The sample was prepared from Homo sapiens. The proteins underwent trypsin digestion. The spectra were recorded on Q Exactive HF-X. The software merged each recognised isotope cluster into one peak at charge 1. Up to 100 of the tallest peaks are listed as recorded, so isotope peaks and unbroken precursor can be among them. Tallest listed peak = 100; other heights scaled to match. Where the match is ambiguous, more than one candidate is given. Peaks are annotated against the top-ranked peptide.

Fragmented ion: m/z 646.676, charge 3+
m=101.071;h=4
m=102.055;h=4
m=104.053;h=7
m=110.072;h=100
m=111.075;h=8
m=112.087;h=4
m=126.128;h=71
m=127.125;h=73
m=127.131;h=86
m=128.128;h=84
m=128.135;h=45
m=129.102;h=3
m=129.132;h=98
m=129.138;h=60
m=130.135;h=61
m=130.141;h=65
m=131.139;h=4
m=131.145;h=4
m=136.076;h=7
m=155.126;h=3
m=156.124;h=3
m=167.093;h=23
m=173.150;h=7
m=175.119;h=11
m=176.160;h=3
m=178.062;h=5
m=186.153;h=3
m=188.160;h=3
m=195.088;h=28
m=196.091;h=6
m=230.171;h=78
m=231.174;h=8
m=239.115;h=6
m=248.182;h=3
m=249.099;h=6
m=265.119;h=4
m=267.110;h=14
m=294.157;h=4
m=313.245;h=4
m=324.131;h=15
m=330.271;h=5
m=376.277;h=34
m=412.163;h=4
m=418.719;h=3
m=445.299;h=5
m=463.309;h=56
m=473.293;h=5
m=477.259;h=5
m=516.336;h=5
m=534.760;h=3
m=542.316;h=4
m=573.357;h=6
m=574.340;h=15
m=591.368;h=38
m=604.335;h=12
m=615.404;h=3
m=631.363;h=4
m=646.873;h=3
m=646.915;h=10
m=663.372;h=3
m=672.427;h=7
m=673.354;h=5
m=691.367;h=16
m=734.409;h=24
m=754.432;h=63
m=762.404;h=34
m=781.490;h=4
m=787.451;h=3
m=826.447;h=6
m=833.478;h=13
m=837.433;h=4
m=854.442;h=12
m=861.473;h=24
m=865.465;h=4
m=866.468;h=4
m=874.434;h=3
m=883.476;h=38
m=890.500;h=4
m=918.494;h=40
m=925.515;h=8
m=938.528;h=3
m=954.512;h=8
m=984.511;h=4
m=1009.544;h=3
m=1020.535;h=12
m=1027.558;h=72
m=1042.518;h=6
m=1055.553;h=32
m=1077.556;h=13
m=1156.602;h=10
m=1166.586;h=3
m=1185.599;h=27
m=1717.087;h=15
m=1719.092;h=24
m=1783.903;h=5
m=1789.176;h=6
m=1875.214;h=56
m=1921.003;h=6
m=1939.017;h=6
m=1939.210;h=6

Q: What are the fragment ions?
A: 376.277 is y1 +K[TMT6plex] | 463.309 is y2 +S | 591.368 is y3 +Q | 754.432 is y4 +Y | 883.476 is y5 +E | 1020.535 is y6 +H | 1077.556 is y7 +G | 604.335 is b3 +MDK[TMT6plex] | 691.367 is b4 +S | 762.404 is b5 +A | 861.473 is b6 +V | 918.494 is b7 +G | 1055.553 is b8 +H | 445.299 is y2-H2O | 573.357 is y3-H2O | 574.340 is y3-NH3 | 865.465 is y5-H2O | 294.157 is b3-NH3++ | 673.354 is b4-H2O | 1166.586 is b9-H2O | 663.372 is a4 | 734.409 is a5 | 833.478 is a6 | 890.500 is a7 | 1027.558 is a8 | 167.093 is internal GH-CO | 195.088 is internal GH | 239.115 is internal HE-CO | 249.099 is internal HE-H2O | 267.110 is internal HE | 324.131 is internal GHE | 473.293 is internal DK[TMT6plex] | 516.336 is internal K[TMT6plex]SA | 615.404 is internal K[TMT6plex]SAV | 631.363 is internal DK[TMT6plex]SA | 101.071 is immonium Q | 102.055 is immonium E | 104.053 is immonium M | 110.072 is immonium H | 136.076 is immonium Y | 230.171 is cleaved tag | 126.128 is reporter | 127.125 is reporter | 127.131 is reporter | 128.128 is reporter | 128.135 is reporter | 129.132 is reporter | 129.138 is reporter | 130.135 is reporter | 130.141 is reporter | 131.139 is reporter | 131.145 is reporter | 111.075 is immonium H iso1 | 196.091 is internal GH iso1 | 231.174 is cleaved tag iso1 | 866.468 is y5-H2O iso1

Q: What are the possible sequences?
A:
#1 MDK[TMT6plex]SAVGHEYQSK[TMT6plex], 0.99

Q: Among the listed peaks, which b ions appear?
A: b3, b4, b5, b6, b7 and b8.

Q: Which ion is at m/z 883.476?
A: Ion: y5. m/z: 883.476. Corresponds to the last 5 residues (EYQSK), charge 1+.

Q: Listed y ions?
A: y1, y2, y3, y4, y5, y6 and y7.

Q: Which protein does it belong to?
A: Src substrate cortactin (CTTN, Q14247), residues 95 to 107.